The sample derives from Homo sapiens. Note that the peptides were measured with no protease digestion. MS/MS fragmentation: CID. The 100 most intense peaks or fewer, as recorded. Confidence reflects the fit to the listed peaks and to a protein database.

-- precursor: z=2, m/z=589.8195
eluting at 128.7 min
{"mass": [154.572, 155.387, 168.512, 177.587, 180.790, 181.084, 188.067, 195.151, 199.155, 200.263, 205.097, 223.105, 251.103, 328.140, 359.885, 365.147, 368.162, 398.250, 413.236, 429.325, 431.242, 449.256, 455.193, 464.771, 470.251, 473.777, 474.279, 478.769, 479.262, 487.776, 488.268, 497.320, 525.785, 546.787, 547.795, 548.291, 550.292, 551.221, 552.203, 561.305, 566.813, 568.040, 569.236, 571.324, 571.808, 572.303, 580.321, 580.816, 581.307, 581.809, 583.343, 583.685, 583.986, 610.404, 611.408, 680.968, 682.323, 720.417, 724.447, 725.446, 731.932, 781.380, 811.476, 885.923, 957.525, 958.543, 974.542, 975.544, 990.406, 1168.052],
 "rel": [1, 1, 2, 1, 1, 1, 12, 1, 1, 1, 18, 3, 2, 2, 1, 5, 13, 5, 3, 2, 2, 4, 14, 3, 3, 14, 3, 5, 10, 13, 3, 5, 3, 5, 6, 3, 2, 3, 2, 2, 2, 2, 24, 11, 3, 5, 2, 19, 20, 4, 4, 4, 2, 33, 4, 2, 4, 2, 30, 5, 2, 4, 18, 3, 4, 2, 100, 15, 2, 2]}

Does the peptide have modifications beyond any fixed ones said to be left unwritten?
No modification to report.

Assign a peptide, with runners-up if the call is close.
GALRVLNSYW (confidence 0.99)

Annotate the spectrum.
b9 (974.54), b6 (610.40), b7 (724.45), y4 (569.24), precursor-NH3^2 (581.31), precursor-H2O^2 (580.82), b8 (811.48), y1 (205.10), b9 iso1 (975.54), y3 (455.19), b9^2 (487.78), y2 (368.16), b9-NH3^2 (479.26), b9-H2O^2 (478.77), b5 (497.32), b4 (398.25), b7 iso1 (725.45), internal NSY (365.15), precursor-NH3^2 iso1 (581.81), b6 iso1 (611.41), y6 (781.38), y5 (682.32), b9-NH3 (957.53), y4-H2O (551.22), y8^2 (525.79), y9^2 (561.31), y4-NH3 (552.20), internal SY (251.10)

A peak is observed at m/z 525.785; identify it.
Ion y8^2 is the peak at m/z 525.785: the last 8 residues (LRVLNSYW), charge 2+.

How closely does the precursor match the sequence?
Error in ppm: 0.0 (calculated m/z 589.8195).

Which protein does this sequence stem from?
Large ribosomal subunit protein eL15 (RPL15, P61313), residues 111 to 120.

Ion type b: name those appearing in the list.
b4, b5, b6, b7, b8 and b9.